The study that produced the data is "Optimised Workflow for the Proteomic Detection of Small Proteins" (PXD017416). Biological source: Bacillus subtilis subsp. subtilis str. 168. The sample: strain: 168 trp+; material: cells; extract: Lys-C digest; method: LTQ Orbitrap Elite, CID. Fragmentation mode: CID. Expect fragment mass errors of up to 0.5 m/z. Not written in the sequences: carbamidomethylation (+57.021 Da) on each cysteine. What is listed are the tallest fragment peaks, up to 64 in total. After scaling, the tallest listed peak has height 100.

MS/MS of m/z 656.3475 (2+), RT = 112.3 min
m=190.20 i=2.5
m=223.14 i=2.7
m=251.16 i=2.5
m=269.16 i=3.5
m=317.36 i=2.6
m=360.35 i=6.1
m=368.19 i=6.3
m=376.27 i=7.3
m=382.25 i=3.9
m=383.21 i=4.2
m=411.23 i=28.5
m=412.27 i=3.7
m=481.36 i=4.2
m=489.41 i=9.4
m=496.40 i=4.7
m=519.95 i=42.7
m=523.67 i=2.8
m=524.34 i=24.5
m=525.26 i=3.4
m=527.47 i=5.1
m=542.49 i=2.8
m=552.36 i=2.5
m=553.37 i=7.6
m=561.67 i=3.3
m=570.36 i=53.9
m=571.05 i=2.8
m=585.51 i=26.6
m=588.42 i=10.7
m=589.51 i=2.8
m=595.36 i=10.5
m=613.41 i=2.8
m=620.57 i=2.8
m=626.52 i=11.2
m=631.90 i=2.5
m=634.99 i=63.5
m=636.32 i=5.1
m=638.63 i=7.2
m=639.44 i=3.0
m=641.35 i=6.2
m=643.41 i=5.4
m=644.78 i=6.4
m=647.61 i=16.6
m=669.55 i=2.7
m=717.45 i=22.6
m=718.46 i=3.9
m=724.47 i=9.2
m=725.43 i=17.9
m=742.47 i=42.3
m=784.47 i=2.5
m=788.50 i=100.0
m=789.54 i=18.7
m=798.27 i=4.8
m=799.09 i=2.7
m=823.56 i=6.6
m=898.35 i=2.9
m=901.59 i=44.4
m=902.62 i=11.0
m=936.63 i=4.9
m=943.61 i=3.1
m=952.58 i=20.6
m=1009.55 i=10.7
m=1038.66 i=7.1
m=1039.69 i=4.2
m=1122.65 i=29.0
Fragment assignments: 376.27: y3, 489.41: y4, 588.42: y5, 717.45: y6, 788.50: y7, 901.59: y8, 1038.66: y9, 519.95: y9^2, 585.51: y10^2, 411.23: b3, 524.34: b4, 595.36: b5, 724.47: b6, 823.56: b7, 936.63: b8, 570.36: y5-H2O, 383.21: a3, 496.40: a4, 647.61: parent-H2O^2, 412.27: b3 13C, 525.26: b4 13C, 589.51: y5 13C, 718.46: y6 13C, 789.54: y7 13C, 902.62: y8 13C, 1039.69: y9 13C
Possible identities:
  [+43.0058]-VMHIAEVLNSR, favoured, 80%
Precursor neutral mass: 1310.680 Da